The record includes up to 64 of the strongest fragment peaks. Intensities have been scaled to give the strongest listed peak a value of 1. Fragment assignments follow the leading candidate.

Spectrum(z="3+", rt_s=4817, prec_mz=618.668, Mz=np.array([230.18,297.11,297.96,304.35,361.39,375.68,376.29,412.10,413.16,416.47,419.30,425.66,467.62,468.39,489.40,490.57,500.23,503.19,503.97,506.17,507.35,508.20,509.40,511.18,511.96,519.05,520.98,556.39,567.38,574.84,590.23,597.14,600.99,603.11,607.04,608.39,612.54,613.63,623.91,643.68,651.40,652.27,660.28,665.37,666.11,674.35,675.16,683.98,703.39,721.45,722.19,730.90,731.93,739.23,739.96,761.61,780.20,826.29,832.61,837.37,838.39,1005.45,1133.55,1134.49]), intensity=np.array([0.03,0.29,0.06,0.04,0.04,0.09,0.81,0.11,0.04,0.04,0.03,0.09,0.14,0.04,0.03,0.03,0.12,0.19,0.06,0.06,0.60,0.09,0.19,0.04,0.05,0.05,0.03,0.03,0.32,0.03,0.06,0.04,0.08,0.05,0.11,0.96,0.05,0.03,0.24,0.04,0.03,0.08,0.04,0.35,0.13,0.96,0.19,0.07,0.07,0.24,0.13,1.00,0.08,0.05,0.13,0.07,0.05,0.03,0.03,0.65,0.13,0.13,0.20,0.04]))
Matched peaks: 376.29: y1; 467.62: b6++; 489.40: y2-H2O; 500.23: y7-H2O++; 503.19: b7++; 507.35: y2; 508.20: y2 M+1; 509.40: y7++; 608.39: y3; 623.91: b9++; 665.37: b10-H2O++; 674.35: b10++; 703.39: y4-H2O; 721.45: y4; 730.90: b11-H2O++; 739.96: b11++; 837.37: b5; 838.39: b5 M+1; 1005.45: b7; 1133.55: b8; 1134.49: b8 M+1
Best hit: (tmt)-MDFVDPAQITMK(tmt), very high
PTMs: a TMT 6/10/11-plex tag on the N-terminus and a TMT 6/10/11-plex tag on K12
Intensity explained: 70%
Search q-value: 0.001
Precursor neutral mass: 1852.982 Da
Stretches of unproven order: M1-D5

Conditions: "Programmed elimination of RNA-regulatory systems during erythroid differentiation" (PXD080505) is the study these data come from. The study covers Homo sapiens and Mus musculus. Sample conditions: material: sorted blood reticulocytes; method: TMT multiplexed, SPS-MS3 with FAIMS; fraction: BPRP fraction 10. For digestion, trypsin was used. Fragmentation method: CID. MS2 resolution: low (0.5 m/z tolerance).